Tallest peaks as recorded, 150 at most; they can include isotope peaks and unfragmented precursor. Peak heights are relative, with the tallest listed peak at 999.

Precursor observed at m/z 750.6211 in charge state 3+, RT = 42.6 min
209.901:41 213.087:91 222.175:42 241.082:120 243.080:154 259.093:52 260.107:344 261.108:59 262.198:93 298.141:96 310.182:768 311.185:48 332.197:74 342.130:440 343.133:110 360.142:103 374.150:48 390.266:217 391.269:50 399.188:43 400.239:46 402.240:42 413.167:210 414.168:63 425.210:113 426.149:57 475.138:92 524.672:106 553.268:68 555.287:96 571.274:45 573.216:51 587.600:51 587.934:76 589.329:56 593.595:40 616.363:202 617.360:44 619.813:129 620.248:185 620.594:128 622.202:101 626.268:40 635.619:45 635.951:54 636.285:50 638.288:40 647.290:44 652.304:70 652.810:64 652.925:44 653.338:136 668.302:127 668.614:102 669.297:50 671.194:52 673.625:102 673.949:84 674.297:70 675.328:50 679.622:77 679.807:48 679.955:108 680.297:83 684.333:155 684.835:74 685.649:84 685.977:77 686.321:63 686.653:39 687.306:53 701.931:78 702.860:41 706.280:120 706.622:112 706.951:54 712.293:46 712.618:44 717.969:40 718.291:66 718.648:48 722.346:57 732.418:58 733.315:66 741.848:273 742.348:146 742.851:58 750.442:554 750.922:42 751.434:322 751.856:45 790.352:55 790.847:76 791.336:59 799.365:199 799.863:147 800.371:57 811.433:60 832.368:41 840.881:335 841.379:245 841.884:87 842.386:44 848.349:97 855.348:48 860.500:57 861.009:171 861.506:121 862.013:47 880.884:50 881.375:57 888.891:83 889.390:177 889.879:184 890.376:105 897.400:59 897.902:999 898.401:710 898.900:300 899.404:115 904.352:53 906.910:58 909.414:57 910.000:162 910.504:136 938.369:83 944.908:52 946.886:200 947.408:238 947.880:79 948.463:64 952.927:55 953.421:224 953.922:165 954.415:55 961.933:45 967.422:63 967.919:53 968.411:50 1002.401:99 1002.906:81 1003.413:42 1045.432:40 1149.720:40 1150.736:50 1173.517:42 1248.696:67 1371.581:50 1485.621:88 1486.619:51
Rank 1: MQNT[Phospho]DDEER[Label:13C(6)]PQLS[Phospho]DDER[Label:13C(6)] (prob. 0.99)
Modified residues: phosphorylation on T4, a heavy SILAC label on R9, phosphorylation on S13 and a heavy SILAC label on R17
Theoretical neutral mass: 2248.8384 Da
Matched intensity: 20%
Bond coverage: 6 of 16
Precursor neutral mass: 2248.841 Da
Peak labels:
  243.080 b2-NH3
  260.107 b2
  261.108 b2 M+1
  310.182 y2
  311.185 y2 M+1
  374.150 b3
  425.210 y3
  555.287 y9-H3PO4++
  619.813 y10-H3PO4++
  684.333 y11-H3PO4++
  684.835 y11-H3PO4++ M+1
  717.969 precursor-H3PO4+++
  722.346 y6-H3PO4
  741.848 y12-H3PO4++
  742.348 y12-H3PO4++ M+1
  742.851 y12-H3PO4++ M+2
  799.365 y13-H3PO4++
  799.863 y13-H3PO4++ M+1
  800.371 y13-H3PO4++ M+2
  848.349 y13++
  946.886 y15-H3PO4++
  1045.432 y8

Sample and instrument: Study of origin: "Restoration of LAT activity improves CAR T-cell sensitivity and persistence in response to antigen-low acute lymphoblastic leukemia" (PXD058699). Sample species: Homo sapiens. Conditions of this sample: strain: Jurkat (CD22BBz CAR clone) co-incubated with NALM6; material: cells; time: 15 min co-incubation; extract: phosphopeptides (TiO2 and Fe-NTA enrichment); fraction: high pH fraction 6. Proteolysis was carried out with trypsin. Which instrument and fragmentation? Q Exactive HF-X and HCD.